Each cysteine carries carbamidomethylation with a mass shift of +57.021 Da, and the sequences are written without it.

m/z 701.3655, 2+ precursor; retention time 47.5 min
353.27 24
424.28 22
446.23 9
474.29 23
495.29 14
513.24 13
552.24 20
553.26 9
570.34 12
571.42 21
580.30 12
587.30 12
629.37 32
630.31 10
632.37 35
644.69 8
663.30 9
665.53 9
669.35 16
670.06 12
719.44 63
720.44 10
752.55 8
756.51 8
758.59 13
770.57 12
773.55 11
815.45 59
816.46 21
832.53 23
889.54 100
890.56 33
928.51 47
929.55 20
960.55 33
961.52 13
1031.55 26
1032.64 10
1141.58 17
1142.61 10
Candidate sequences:
1) ELQAAGLSGDALEK (99%)
Modified residues: none
Theoretical neutral mass: 1400.7147 Da
Mass error: +1.2 ppm
Intensity explained: 68%
Bonds covered: 7 of 13
Measured neutral mass: 1400.716 Da
Order not fixed by the main ion series: E1-L2, G9-K14
Matched peaks:
353.27 → b3-H2O
424.28 → b4-H2O
495.29 → b5-H2O
513.24 → b5
552.24 → b6-H2O
570.34 → b6
580.30 → y12²⁺
632.37 → y6
719.44 → y7
720.44 → y7 iso1
752.55 → b8-H2O
770.57 → b8
815.45 → y8-NH3
816.46 → y8-NH3 iso1
832.53 → y8
889.54 → y9
890.56 → y9 iso1
960.55 → y10
961.52 → y10 iso1
1031.55 → y11
1032.64 → y11 iso1
1141.58 → y12-H2O

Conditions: Species of origin: Gallus gallus. Recorded for this sample: material: spermatozoa. Proteins were cut into peptides with trypsin. Acquisition was done on LTQ Orbitrap Velos. Low-resolution MS/MS; allow 0.5 m/z on fragment masses.